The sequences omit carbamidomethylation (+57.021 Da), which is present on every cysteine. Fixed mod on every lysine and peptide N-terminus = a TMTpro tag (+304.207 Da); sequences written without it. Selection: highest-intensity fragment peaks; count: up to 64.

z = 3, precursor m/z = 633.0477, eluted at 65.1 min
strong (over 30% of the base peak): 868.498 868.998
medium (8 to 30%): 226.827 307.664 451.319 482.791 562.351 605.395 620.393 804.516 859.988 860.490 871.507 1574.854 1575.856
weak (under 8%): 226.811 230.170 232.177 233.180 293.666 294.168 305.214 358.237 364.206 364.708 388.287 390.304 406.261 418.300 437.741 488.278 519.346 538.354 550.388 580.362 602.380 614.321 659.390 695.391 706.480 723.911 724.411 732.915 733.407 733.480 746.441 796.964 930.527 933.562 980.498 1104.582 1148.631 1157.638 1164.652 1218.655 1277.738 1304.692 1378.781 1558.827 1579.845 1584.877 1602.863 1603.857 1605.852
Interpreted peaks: y1 +K at 451.319; y2 +E at 580.362; y3 +D at 695.391; y5 2+ +LR at 482.791; y7 +AE at 1164.652; y8 +I at 1277.738; y9 +T at 1378.781; y10 2+ +I at 746.441; b1 +T at 406.261; b2 +I at 519.346; b3 +T at 620.393; b4 +I at 733.480; b5 +A at 804.516; b6 +E at 933.562; b9 2+ +LRD at 659.390; b10 2+ +E at 723.911; y2-H2O at 562.351; b3-H2O at 602.380; intact tag at 305.214; b10 2+ 13C at 724.411
Best match: TITIAELRDEK - 0.99
Modifications: only the fixed ones | Elemental formula: C71[13C]14H147N17[15N]4O26 | Error: +1.9 ppm | Intensity explained: 26% | Order not fixed by the main ion series: L7-R8

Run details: The protease here was trypsin. What were the spectra measured on? Orbitrap Fusion Lumos.